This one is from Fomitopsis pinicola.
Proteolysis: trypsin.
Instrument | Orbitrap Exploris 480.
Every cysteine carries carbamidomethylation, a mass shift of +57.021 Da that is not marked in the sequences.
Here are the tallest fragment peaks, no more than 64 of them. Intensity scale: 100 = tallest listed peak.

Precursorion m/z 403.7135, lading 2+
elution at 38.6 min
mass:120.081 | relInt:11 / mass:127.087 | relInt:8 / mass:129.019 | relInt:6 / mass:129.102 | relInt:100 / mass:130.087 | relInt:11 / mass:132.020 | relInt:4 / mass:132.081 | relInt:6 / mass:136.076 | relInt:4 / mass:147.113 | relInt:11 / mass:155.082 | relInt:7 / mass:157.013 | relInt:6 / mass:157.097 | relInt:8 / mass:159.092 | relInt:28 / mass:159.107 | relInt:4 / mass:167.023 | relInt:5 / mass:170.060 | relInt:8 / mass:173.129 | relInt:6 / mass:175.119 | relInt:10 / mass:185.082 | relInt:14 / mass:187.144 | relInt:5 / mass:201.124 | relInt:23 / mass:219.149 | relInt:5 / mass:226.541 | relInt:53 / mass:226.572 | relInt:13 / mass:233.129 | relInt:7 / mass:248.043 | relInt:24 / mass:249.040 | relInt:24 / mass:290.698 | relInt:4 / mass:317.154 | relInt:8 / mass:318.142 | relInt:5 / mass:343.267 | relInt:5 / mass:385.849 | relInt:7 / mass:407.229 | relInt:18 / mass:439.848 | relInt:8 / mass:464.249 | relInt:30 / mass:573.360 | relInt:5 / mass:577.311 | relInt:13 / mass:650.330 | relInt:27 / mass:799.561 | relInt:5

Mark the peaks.
147.11 -> y(1) +K, 407.23 -> y(3) +PY, 464.25 -> y(4) +G, 650.33 -> y(5) +W, 157.10 -> b(2) +GV, 130.09 -> y(1)-NH3, 317.15 -> y(5)-NH3^2, 129.10 -> a(2), 127.09 -> internal-GP-CO, 155.08 -> internal-GP, 318.14 -> internal-GPY, 136.08 -> immonium Y, 159.09 -> immonium W

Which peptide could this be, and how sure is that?
GVWGPYK
Reliability: 0.95

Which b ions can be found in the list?
b2.

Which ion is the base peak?
The peak at m/z 129.102 belongs to a(2), i.e. the first 2 residues (GV), charge 1+, minus CO.

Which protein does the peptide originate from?
Pentulose kinase (DAEQUDRAFT_761335, A0A165U732, Daedalea quercina), residues 319 to 325 (shared; other genes: 1).